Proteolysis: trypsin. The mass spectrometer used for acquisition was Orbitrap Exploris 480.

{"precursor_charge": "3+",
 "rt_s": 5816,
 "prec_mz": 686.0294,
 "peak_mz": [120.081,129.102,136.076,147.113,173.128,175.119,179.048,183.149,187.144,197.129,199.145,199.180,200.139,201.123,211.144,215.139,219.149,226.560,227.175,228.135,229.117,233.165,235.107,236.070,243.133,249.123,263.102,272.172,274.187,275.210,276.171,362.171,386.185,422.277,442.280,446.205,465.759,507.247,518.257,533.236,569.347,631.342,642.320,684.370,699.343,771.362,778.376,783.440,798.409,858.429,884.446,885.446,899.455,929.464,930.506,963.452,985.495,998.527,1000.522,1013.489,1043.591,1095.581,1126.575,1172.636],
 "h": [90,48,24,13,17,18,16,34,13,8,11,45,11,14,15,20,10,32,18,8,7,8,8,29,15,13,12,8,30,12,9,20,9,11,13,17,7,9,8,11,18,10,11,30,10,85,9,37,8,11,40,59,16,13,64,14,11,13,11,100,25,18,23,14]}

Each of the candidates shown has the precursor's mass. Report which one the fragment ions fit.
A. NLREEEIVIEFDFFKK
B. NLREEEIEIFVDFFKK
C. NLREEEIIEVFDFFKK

The answer is B. The number of matched b and y ions is 11 for A, 18 for B and 14 for C.

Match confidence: 0.99
Peak assignments: 120.08 [imm(F)] | 129.10 [y1-H2O] | 147.11 [y1] | 200.14 [a2] | 215.14 [internal EI-CO] | 228.14 [b2] | 235.11 [internal DF-CO] | 243.13 [internal EI] | 263.10 [internal DF] | 275.21 [y2] | 276.17 [internal FK] | 362.17 [internal FVD] | 386.19 [b6^2] | 422.28 [y3] | 465.76 [y7^2] | 507.25 [b8^2] | 569.35 [y4] | 642.32 [b5] | 684.37 [y5] | 771.36 [b6] | 783.44 [y6] | 884.45 [b7] | 930.51 [y7] | 985.50 [a8] | 1013.49 [b8] | 1043.59 [y8] | 1126.58 [b9] | 1172.64 [y9]